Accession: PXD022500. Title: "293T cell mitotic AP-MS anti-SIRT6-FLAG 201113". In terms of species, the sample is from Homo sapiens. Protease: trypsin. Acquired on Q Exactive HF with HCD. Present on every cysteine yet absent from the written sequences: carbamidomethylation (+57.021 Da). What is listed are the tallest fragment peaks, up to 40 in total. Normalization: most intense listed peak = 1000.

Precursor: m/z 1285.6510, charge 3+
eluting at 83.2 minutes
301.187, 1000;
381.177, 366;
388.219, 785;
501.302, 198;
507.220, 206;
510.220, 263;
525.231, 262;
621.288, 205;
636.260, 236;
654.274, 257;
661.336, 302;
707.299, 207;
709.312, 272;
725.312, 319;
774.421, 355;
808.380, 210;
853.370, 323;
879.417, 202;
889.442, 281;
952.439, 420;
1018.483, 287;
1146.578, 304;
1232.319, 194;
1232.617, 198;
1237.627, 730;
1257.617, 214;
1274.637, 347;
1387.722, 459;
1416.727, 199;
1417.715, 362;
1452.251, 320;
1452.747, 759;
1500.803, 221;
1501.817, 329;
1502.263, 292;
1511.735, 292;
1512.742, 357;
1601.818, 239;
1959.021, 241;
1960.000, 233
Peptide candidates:
* SGPPGEEAQVASQFIADVIENSQIIQKEDLCISPGK [very high]
PTMs: only the fixed ones
Intensity explained: 77%
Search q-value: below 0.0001
Protein: Exosome complex component RRP43 (EXOSC8, Q96B26)
Residues: 95-130
Species: Homo sapiens
Precursor neutral mass: 3853.931 Da
Residues whose order the peaks leave open: S1-G2, P3-E6, S12-I19, E20-Q23, P34-K36
Annotation:
301.187, 1000 <y3>;
381.177, 366 <internal-PPGE>;
388.219, 785 <y4>;
501.302, 198 <y5>;
507.220, 206 <b6-18>;
510.220, 263 <internal-PPGEE>;
525.231, 262 <b6>;
621.288, 205 <n/a>;
636.260, 236 <b7-18>;
654.274, 257 <b7>;
661.336, 302 <y6>;
707.299, 207 <b8-18>;
709.312, 272 <n/a>;
725.312, 319 <b8>;
774.421, 355 <y7>;
808.380, 210 <n/a>;
853.370, 323 <b9>;
879.417, 202 <n/a>;
889.442, 281 <y8>;
952.439, 420 <b10>;
1018.483, 287 <y9>;
1146.578, 304 <y10>;
1232.319, 194 <n/a>;
1232.617, 198 <n/a>;
1237.627, 730 <y34^3>;
1257.617, 214 <y11-17>;
1274.637, 347 <y11>;
1387.722, 459 <y12>;
1416.727, 199 <y25^2>;
1417.715, 362 <n/a>;
1452.251, 320 <y26^2>;
1452.747, 759 <y26^2 isotope>;
1500.803, 221 <y13>;
1501.817, 329 <y13 isotope>;
1502.263, 292 <n/a>;
1511.735, 292 <n/a>;
1512.742, 357 <n/a>;
1601.818, 239 <n/a>;
1959.021, 241 <y17>;
1960.000, 233 <n/a>